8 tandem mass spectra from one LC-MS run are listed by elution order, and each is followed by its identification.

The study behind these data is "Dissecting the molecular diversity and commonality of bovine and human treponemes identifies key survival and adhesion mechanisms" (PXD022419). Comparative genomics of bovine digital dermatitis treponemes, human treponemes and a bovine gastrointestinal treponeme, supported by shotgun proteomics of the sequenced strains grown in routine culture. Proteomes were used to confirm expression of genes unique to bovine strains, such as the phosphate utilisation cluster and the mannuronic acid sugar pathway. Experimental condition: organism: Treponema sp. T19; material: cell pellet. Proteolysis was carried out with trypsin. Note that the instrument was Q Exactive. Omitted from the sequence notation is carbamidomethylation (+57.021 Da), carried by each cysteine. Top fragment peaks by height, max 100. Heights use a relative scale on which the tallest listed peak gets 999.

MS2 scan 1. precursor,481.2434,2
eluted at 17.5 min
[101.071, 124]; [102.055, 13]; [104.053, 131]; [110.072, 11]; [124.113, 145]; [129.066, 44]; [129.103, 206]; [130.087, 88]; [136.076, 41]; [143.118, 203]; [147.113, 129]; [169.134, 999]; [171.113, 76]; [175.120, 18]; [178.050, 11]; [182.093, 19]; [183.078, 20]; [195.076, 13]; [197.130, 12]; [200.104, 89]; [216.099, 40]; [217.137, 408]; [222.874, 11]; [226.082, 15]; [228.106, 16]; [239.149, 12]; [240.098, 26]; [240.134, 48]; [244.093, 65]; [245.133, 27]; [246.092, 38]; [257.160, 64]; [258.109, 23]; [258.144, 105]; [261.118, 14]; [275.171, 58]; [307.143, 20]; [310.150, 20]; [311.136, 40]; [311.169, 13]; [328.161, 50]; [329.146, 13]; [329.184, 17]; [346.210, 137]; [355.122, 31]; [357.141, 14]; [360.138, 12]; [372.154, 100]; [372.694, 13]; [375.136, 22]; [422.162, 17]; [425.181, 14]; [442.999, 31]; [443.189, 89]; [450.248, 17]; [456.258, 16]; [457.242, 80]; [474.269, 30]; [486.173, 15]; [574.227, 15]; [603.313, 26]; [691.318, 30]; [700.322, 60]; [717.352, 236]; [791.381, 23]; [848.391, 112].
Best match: LMNEQAQK 99%
Elemental formula: C39H68N12O14S; Explained intensity: 51%; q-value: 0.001; From protein: ABC transporter domain-containing protein (HMPREF9195_01190, A0AA87NQN7)
Fragment annotation: {"y1": 147.113, "y2": 275.171, "y3": 346.210, "y4": 474.269, "y5": 603.313, "y6": 717.352, "y7": 848.391, "b2": 245.133, "y1-H2O": 129.103, "y1-NH3": 130.087, "y2-H2O": 257.160, "y2-NH3": 258.144, "y3-NH3": 329.184, "y4-H2O": 456.258, "y4-NH3": 457.242, "y6-NH3": 700.322, "a2": 217.137, "int. EQA-H2O": 311.136, "int. QAQ": 328.161, "int. EQA": 329.146, "int. NEQ": 372.154, "int. MNE": 375.136, "int. NEQA": 443.189, "Q immonium": 101.071, "E immonium": 102.055, "M immonium": 104.053}

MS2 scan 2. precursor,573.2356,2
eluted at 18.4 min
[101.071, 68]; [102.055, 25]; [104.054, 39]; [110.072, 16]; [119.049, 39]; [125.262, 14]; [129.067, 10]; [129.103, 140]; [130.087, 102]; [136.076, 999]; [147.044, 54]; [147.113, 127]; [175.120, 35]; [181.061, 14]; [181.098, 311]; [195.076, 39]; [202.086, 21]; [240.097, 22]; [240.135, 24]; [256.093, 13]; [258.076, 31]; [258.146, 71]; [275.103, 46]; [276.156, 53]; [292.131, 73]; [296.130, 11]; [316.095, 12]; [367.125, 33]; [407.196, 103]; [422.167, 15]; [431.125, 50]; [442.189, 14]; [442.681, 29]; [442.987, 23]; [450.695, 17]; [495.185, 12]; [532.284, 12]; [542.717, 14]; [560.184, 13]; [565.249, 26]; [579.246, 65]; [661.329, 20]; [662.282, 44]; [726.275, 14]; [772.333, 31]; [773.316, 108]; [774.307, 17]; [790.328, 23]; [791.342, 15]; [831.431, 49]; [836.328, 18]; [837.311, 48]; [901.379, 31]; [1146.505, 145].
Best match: YQQM(ox)GDMEK 99%
Elemental formula: C46H72N12O18S2; Explained intensity: 60%; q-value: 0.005; From protein: Transcription elongation factor GreA (greA, A0AA87NKW6)
Fragment annotation: {"y1": 147.113, "y2": 276.156, "y3": 407.196, "y5": 579.246, "y6": 726.275, "b2": 292.131, "y1-H2O": 129.103, "y1-NH3": 130.087, "y2-H2O": 258.146, "y6-CH4SO": 662.282, "y7-H2O": 836.328, "y7-NH3": 837.311, "b2-NH3": 275.103, "Q immonium": 101.071, "E immonium": 102.055, "M immonium": 104.054, "Y immonium": 136.076}

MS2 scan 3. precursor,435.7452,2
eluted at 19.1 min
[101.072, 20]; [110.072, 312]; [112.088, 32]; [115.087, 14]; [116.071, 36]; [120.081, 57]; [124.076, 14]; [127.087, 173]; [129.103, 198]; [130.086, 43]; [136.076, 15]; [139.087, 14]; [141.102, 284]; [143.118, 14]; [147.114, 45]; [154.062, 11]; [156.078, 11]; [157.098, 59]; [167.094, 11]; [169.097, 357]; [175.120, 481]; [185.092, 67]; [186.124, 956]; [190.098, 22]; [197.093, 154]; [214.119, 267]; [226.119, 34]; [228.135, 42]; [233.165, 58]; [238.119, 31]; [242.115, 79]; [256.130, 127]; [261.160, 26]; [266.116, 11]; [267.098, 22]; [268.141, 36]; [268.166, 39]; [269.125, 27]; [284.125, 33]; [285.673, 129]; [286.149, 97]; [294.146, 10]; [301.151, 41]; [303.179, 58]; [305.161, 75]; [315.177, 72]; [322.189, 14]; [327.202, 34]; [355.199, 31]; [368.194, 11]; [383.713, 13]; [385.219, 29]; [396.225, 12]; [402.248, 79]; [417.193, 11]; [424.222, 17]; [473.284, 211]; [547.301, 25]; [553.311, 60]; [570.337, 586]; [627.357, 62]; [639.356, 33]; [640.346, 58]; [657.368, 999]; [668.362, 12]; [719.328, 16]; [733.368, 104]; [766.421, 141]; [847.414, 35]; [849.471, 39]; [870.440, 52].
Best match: NVSPAVQR 99%
Elemental formula: C36H63N13O12; Explained intensity: 73%; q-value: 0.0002; From protein: DNA gyrase subunit B (gyrB, A0AA87NLT6)
Fragment annotation: {"y1": 175.120, "y2": 303.179, "y3": 402.248, "y4": 473.284, "y5": 570.337, "y5++": 285.673, "y6": 657.368, "b2": 214.119, "b3": 301.151, "y2-NH3": 286.149, "y3-NH3": 385.219, "y5-NH3": 553.311, "y6-H2O": 639.356, "y6-NH3": 640.346, "b2-NH3": 197.093, "b3-NH3": 284.125, "a2": 186.124, "int. PA-CO": 141.102, "int. SP-CO": 157.098, "int. PA": 169.097, "int. SP": 185.092, "int. VQ": 228.135, "int. SPA-H2O": 238.119, "int. SPA": 256.130, "int. PAV": 268.166, "int. VSPA": 355.199, "int. PAVQ": 396.225, "Q immonium": 101.072, "R-NH3 immonium": 112.088}

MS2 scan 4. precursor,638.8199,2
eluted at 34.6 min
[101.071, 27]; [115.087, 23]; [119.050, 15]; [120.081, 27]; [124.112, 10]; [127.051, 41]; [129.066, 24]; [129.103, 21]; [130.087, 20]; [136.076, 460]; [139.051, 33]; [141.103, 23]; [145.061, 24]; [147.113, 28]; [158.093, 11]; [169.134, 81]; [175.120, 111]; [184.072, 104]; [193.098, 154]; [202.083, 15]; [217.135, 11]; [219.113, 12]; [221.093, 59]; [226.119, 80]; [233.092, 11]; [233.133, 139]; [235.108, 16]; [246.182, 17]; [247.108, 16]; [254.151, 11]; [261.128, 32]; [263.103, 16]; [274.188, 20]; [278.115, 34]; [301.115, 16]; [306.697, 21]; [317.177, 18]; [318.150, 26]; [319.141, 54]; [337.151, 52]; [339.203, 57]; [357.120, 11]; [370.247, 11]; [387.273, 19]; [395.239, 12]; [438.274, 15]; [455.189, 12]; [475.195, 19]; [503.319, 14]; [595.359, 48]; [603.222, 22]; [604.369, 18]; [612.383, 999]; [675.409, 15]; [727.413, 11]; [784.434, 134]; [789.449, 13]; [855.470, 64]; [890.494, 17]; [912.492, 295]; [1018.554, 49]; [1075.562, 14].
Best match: GSGYGAGDPQLVR 99%
Elemental formula: C54H85N17O19; Explained intensity: 76%; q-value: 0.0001
Fragment annotation: {"y1": 175.120, "y2": 274.188, "y3": 387.273, "y5": 612.383, "y6": 727.413, "y7": 784.434, "y8": 855.470, "y9": 912.492, "y10": 1075.562, "b2": 145.061, "b3": 202.083, "y1-NH3": 158.093, "y3-NH3": 370.247, "y5-NH3": 595.359, "b2-H2O": 127.051, "b3-H2O": 184.072, "b6-H2O": 475.195, "int. GA": 129.066, "int. GY-CO": 193.098, "int. GY": 221.093, "int. PQ": 226.119, "int. GYG": 278.115, "int. GAGD": 301.115, "int. PQL": 339.203, "int. PQLV": 438.274, "Q immonium": 101.071, "Y immonium": 136.076}

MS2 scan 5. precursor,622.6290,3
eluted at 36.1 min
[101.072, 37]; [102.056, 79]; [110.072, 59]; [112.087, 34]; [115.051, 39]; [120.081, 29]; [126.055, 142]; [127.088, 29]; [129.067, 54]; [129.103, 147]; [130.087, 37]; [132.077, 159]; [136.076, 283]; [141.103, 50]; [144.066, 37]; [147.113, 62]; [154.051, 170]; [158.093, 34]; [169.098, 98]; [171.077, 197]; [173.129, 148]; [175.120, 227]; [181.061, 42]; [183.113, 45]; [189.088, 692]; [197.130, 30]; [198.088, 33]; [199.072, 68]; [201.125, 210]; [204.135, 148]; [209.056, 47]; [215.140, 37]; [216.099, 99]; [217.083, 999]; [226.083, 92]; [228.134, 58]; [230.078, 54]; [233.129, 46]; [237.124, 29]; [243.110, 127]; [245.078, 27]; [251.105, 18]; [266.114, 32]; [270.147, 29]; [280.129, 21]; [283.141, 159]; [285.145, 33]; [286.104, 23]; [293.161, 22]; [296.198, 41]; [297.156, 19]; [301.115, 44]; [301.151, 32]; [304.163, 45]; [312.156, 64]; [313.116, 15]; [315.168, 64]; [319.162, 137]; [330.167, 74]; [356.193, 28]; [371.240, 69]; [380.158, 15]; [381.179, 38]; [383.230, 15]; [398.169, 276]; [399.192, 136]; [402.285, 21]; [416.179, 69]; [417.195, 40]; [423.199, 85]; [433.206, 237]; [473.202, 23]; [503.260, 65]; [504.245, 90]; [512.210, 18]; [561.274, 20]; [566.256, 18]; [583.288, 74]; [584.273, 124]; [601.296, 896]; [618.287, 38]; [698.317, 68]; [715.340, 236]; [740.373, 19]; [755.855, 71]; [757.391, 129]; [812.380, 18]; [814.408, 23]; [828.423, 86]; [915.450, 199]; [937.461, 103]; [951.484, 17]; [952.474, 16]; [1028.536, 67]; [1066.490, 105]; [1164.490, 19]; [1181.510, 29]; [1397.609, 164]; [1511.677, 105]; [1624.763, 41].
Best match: NQLLSEDEYRDAQER 90%
Elemental formula: C76H120N24O31; Explained intensity: 16%; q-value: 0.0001; From protein: DNA-directed RNA polymerase subunit beta' (rpoC, A0AA87NRH8)
Fragment annotation: {"y1": 175.120, "y2": 304.163, "y4": 503.260, "y5": 618.287, "y7": 937.461, "y8": 1066.490, "y9": 1181.510, "y11": 1397.609, "y12++": 755.855, "y13++": 812.380, "b2": 243.110, "b3": 356.193, "y1-NH3": 158.093, "y9-NH3": 1164.490, "b2-NH3": 226.083, "Q immonium": 101.072, "E immonium": 102.056, "R-NH3 immonium": 112.087, "Y immonium": 136.076}
Probable co-eluting peptide: SELSLNPANDGK, charge 2, m/z 622.81; its peaks: y1 147.113, y2 204.135, b2 217.083, y3 319.162, b3 330.167, y4 433.206, y5 504.245, y6 601.296, y7 715.340, y8 828.423, y10 1028.536

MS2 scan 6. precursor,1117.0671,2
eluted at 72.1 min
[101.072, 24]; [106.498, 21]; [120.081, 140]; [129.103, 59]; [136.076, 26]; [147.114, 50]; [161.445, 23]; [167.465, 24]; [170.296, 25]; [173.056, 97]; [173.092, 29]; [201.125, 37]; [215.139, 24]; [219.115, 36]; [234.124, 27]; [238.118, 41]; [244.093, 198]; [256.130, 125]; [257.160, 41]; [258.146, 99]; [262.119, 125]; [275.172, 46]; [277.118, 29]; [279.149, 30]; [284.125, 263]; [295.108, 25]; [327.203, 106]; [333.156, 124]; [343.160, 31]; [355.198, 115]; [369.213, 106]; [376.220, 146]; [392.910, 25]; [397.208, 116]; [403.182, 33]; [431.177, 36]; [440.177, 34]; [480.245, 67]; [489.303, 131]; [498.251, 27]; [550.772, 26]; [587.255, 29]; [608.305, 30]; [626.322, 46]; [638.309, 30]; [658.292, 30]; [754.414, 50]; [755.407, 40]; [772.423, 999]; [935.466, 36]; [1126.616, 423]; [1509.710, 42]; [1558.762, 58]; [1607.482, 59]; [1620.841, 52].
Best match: DGAVNFAFEGVPSAVPADITQK 90%
Elemental formula: C100H153N25O33; Explained intensity: 79%; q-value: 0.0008; From protein: ABC transporter substrate-binding protein PnrA-like domain-containing protein (HMPREF9195_01007, A0AA87NMG1)
Fragment annotation: {"y1": 147.114, "y2": 275.172, "y3": 376.220, "y4": 489.303, "y7": 772.423, "y11": 1126.616, "b2": 173.056, "b3": 244.093, "b4": 343.160, "b16": 1558.762, "y1-H2O": 129.103, "y2-H2O": 257.160, "y2-NH3": 258.146, "y7-H2O": 754.414, "b5-NH3": 440.177, "b6-NH3": 587.255, "b7-NH3": 658.292, "int. IT": 215.139, "int. FA": 219.115, "int. NF-CO": 234.124, "int. PSA-H2O": 238.118, "int. PSA": 256.130, "int. NF": 262.119, "int. FE": 277.118, "int. PAD": 284.125, "int. NFA": 333.156, "int. VPSA": 355.198, "int. PADI": 397.208, "Q immonium": 101.072, "F immonium": 120.081}

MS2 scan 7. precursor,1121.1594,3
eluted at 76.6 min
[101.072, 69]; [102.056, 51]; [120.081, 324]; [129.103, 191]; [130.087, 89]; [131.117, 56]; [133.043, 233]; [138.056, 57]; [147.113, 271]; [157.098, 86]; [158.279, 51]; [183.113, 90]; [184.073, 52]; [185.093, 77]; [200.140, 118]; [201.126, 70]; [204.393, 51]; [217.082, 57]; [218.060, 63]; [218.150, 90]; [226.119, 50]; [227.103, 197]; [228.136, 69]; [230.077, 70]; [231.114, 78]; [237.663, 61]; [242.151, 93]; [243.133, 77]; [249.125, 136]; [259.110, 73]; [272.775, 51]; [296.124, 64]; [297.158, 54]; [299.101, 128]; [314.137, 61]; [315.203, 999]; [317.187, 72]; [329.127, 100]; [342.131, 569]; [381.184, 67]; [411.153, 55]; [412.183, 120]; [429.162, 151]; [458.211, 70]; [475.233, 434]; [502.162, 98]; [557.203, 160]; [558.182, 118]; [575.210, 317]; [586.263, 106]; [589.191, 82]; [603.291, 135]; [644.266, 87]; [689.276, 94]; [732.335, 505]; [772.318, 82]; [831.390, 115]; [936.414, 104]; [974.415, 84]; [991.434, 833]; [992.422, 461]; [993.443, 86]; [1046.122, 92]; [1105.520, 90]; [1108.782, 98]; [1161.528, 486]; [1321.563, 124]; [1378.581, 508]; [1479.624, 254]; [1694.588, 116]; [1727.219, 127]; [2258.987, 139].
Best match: EFDNSLFTIQVSPEDCTGCGICVEQCPAK 90%
Elemental formula: C140H217N37O51S4; Explained intensity: 74%; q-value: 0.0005; From protein: Pyruvate:ferredoxin (Flavodoxin) oxidoreductase (HMPREF9195_00206, A0AA87NRN2)
Fragment annotation: {"y1": 147.113, "y2": 218.150, "y3": 315.203, "y4": 475.233, "y5": 603.291, "y6": 732.335, "y7": 831.390, "y8": 991.434, "y10": 1161.528, "y11": 1321.563, "y12": 1378.581, "y13": 1479.624, "y1-H2O": 129.103, "y1-NH3": 130.087, "y2-H2O": 200.140, "y2-NH3": 201.126, "y4-NH3": 458.211, "y5-NH3": 586.263, "y8-NH3": 974.415, "b2-H2O": 259.110, "b5-H2O": 575.210, "b6-NH3": 689.276, "b8-H2O": 936.414, "a1": 102.056, "a2": 249.125, "int. SP-CO": 157.098, "int. SP": 185.093, "int. GC": 218.060, "int. PE": 227.103, "int. QV": 228.136, "int. DN": 230.077, "int. IQ": 242.151, "int. SPE-H2O": 296.124, "int. SPE": 314.137, "int. CPA": 329.127, "int. PED": 342.131, "int. SPED": 429.162, "int. PEDC": 502.162, "Q immonium": 101.072, "F immonium": 120.081, "C(cam) immonium": 133.043}

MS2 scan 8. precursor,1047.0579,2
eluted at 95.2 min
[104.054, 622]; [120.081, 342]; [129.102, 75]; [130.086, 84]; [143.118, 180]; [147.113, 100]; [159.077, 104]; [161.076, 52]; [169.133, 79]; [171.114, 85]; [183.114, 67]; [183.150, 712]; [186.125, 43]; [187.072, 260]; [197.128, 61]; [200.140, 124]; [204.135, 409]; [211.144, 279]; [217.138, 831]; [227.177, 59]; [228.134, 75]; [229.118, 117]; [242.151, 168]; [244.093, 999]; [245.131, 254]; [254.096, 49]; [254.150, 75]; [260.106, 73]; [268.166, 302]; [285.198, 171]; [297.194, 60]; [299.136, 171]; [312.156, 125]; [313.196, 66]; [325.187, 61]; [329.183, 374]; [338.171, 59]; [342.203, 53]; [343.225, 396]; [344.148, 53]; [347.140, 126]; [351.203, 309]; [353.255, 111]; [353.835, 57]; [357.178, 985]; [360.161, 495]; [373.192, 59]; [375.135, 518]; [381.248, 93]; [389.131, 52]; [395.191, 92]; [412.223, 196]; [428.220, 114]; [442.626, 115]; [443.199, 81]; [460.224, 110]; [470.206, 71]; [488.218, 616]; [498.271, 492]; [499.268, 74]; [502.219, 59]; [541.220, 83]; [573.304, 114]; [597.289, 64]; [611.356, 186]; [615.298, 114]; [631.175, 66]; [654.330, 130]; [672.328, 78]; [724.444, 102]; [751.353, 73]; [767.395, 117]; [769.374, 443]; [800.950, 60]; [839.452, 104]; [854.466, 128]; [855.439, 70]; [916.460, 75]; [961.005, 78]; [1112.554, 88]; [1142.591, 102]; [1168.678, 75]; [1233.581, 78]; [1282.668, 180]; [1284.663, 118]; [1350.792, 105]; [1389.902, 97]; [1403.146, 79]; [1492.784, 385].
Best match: MIDAGIPIGLGTDDLLFFGK 99%
Elemental formula: C97H153N21O28S; Explained intensity: 55%; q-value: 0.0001; From protein: Adenosine deaminase domain-containing protein (HMPREF9195_00683, A0AA87NSR2)
Fragment annotation: {"y1": 147.113, "y2": 204.135, "y3": 351.203, "y4": 498.271, "y5": 611.356, "y6": 724.444, "y7": 839.452, "y10": 1112.554, "y12": 1282.668, "y14": 1492.784, "b2": 245.131, "b3": 360.161, "b5": 488.218, "y1-H2O": 129.102, "y1-NH3": 130.086, "y2-H2O": 186.125, "y18-NH3++": 916.460, "b5-H2O": 470.206, "a2": 217.138, "a5": 460.224, "int. GLG": 228.134, "int. AGI": 242.151, "int. DAG": 244.093, "int. GIP": 268.166, "int. GLGT": 329.183, "int. DLL": 342.203, "int. DDL": 344.148, "int. IDAG": 357.178, "int. GIPI": 381.248, "int. GTDD": 389.131, "M immonium": 104.054, "F immonium": 120.081}